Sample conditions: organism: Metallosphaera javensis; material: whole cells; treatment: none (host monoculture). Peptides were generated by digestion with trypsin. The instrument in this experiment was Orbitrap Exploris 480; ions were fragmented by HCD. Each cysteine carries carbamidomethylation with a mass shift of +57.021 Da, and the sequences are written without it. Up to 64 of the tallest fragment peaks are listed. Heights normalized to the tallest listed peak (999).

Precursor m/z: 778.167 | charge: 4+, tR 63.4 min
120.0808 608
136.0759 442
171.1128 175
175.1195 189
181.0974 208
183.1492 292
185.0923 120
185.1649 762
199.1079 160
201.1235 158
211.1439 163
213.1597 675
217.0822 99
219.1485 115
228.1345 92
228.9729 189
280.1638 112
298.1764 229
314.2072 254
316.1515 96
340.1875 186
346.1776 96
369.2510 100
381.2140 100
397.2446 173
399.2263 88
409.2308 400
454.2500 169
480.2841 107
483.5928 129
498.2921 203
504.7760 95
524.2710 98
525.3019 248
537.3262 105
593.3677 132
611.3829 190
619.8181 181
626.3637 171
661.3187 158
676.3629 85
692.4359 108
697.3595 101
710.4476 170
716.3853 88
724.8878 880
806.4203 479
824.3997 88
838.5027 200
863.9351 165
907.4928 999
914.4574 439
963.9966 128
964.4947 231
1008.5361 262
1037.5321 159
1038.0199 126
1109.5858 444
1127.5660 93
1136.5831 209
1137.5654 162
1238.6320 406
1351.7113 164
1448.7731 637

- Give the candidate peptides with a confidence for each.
  1. LVTPSLVQPTFVTDYPIETTPLCKPHR: 0.99

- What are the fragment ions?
  120.0808 -> F immonium | 136.0759 -> Y immonium | 171.1128 -> internal TP-28 | 175.1195 -> y1 | 181.0974 -> internal TP-18 | 183.1492 -> internal PI-28 | 185.0923 -> internal PS | 185.1649 -> a2 | 199.1079 -> internal TP | 201.1235 -> internal VT | 211.1439 -> internal PI | 213.1597 -> b2 | 217.0822 -> internal TD | 228.1345 -> internal VQ | 280.1638 -> internal VTP-18 | 298.1764 -> internal VTP | 314.2072 -> b3 | 316.1515 -> internal VTD | 340.1875 -> internal PIE | 346.1776 -> internal PTF | 397.2446 -> internal PSLV | 399.2263 -> internal TPSL | 409.2308 -> y3 | 454.2500 -> y7^2 | 480.2841 -> b5-18 | 483.5928 -> y12^3 | 498.2921 -> b5 | 504.7760 -> y8^2 | 525.3019 -> internal PSLVQ | 537.3262 -> y4 | 593.3677 -> b6-18 | 611.3829 -> b6 | 619.8181 -> y10^2 | 661.3187 -> internal PTFVTD | 676.3629 -> y11^2 | 692.4359 -> b7-18 | 697.3595 -> y5 | 710.4476 -> b7 | 716.3853 -> y12-17^2 | 724.8878 -> y12^2 | 806.4203 -> y13^2 | 838.5027 -> b8 | 863.9351 -> y14^2 | 907.4928 -> y7 | 914.4574 -> y15^2 | 963.9966 -> y16^2 | 964.4947 -> y16^2 isotope | 1008.5361 -> y8 | 1037.5321 -> y17^2 | 1109.5858 -> y9 | 1127.5660 -> y19-18^2 | 1136.5831 -> y19^2 | 1238.6320 -> y10 | 1351.7113 -> y11 | 1448.7731 -> y12

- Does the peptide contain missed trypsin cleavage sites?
  No site was missed.

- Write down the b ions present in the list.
  b2, b3, b5, b6, b7 and b8.